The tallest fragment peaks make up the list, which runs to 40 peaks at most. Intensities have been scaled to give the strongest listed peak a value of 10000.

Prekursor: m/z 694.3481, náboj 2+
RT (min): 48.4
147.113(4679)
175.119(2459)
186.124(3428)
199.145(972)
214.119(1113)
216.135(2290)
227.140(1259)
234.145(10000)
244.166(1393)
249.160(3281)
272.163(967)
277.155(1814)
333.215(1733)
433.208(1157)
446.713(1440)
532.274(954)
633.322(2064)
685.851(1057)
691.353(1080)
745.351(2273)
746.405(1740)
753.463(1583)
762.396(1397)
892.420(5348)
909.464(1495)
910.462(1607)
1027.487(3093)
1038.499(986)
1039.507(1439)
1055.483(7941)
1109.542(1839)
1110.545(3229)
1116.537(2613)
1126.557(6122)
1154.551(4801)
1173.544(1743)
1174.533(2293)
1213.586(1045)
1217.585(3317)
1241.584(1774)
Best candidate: [+57.0215]-LTSDRDFYVSK
How sure: fairly high, 90%
Theoretical neutral mass: 1386.6779 Da; Matched intensity: 60%; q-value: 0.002
Interpreted peaks:
y1: 147.113
y2-18: 216.135
y2: 234.145
a2: 244.166
b2: 272.163
y3: 333.215
b7^2: 446.713
b6: 745.351
b7: 892.420
a8: 1027.487
b8: 1055.483
y9: 1116.537
a9: 1126.557
b9: 1154.551
a10: 1213.586
y10: 1217.585
b10: 1241.584

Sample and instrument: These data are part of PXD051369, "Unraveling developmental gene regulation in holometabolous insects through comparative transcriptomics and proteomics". Sample organism: Bombyx mori. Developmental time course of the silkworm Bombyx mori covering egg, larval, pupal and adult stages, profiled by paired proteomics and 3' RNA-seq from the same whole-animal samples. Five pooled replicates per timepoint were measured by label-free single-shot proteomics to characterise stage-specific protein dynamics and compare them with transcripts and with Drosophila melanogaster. Recorded for this sample: material: whole animal; time: pupa, day 3 post-pupation; stage: pupa. Proteins were cut into peptides with trypsin. Mass spectrometer Orbitrap Exploris 480, fragmentation HCD.